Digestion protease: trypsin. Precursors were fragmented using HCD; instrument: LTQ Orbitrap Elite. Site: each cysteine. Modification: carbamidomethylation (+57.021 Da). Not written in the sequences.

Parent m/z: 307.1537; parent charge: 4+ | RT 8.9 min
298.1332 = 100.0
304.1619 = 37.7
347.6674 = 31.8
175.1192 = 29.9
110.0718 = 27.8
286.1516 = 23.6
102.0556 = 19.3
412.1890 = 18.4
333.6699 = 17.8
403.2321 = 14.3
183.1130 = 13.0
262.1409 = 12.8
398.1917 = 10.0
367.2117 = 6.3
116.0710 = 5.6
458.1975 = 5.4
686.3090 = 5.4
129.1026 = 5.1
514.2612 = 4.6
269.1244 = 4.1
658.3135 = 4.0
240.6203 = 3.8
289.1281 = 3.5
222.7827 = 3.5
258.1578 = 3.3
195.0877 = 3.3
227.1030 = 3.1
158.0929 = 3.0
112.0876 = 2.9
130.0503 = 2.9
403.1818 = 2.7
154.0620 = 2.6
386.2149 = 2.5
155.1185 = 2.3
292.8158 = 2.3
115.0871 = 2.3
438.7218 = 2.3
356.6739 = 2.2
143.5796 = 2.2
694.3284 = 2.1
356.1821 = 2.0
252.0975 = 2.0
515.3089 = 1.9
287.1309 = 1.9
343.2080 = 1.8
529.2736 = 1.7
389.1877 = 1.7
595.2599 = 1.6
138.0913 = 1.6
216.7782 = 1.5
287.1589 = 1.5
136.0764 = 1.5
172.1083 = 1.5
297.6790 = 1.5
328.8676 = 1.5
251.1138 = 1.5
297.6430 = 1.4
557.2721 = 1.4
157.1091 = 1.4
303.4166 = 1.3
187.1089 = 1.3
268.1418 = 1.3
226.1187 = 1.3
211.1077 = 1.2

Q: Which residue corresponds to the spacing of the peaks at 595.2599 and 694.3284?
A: For a gap of 99.0685, the match is valine (V), with residue mass 99.0684.

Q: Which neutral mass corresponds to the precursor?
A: With 1.00728 as the proton mass, (m/z − 1.00728) × 4 = 1224.586 Da.

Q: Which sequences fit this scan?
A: HGERDVEVER
P(correct): 0.99

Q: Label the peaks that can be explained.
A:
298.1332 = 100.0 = b5++
304.1619 = 37.7 = y2
347.6674 = 31.8 = b6++
175.1192 = 29.9 = y1
110.0718 = 27.8 = immonium H
286.1516 = 23.6 = y2-H2O
102.0556 = 19.3 = immonium E
412.1890 = 18.4 = b7++
333.6699 = 17.8 = unassigned
403.2321 = 14.3 = y3
183.1130 = 13.0 = unassigned
262.1409 = 12.8 = unassigned
398.1917 = 10.0 = unassigned
367.2117 = 6.3 = unassigned
116.0710 = 5.6 = unassigned
458.1975 = 5.4 = internal GERD
686.3090 = 5.4 = unassigned
129.1026 = 5.1 = unassigned
514.2612 = 4.6 = y4-H2O
269.1244 = 4.1 = unassigned
658.3135 = 4.0 = unassigned
240.6203 = 3.8 = b4++
289.1281 = 3.5 = b5-H2O++
222.7827 = 3.5 = unassigned
258.1578 = 3.3 = unassigned
195.0877 = 3.3 = b2
227.1030 = 3.1 = unassigned
158.0929 = 3.0 = y1-NH3
112.0876 = 2.9 = immonium R-NH3
130.0503 = 2.9 = unassigned
403.1818 = 2.7 = b7-H2O++
154.0620 = 2.6 = unassigned
386.2149 = 2.5 = unassigned
155.1185 = 2.3 = unassigned
292.8158 = 2.3 = unassigned
115.0871 = 2.3 = unassigned
438.7218 = 2.3 = unassigned
356.6739 = 2.2 = unassigned
143.5796 = 2.2 = y2-H2O++
694.3284 = 2.1 = b6
356.1821 = 2.0 = unassigned
252.0975 = 2.0 = unassigned
515.3089 = 1.9 = unassigned
287.1309 = 1.9 = unassigned
343.2080 = 1.8 = unassigned
529.2736 = 1.7 = unassigned
389.1877 = 1.7 = unassigned
595.2599 = 1.6 = b5
138.0913 = 1.6 = unassigned
216.7782 = 1.5 = unassigned
287.1589 = 1.5 = unassigned
136.0764 = 1.5 = unassigned
172.1083 = 1.5 = unassigned
297.6790 = 1.5 = unassigned
328.8676 = 1.5 = unassigned
251.1138 = 1.5 = unassigned
297.6430 = 1.4 = unassigned
557.2721 = 1.4 = unassigned
157.1091 = 1.4 = y1-H2O
303.4166 = 1.3 = unassigned
187.1089 = 1.3 = unassigned
268.1418 = 1.3 = unassigned
226.1187 = 1.3 = unassigned
211.1077 = 1.2 = unassigned

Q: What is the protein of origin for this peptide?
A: Plectin (PLEC, Q15149), residues 1304 to 1313.